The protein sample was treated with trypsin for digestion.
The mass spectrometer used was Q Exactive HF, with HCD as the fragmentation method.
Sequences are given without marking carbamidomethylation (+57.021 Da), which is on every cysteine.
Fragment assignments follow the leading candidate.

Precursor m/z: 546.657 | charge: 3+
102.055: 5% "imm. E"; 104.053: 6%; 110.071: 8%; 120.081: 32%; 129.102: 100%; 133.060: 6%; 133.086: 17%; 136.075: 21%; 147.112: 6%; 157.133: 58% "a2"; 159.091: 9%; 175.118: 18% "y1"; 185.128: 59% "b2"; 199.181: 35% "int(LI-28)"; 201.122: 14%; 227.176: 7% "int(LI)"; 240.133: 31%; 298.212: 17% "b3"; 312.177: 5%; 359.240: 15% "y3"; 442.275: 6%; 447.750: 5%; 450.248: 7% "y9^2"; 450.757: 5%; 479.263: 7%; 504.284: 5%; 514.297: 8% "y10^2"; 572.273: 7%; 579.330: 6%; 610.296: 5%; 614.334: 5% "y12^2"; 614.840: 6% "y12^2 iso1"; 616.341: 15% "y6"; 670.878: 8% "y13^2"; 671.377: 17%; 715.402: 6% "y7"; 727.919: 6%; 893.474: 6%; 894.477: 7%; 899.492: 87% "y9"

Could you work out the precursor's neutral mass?
Using (m/z − 1.00728) × 3, the mass is 1636.949 Da.

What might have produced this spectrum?
1. ALIIAEKPSVAADIAR, 99%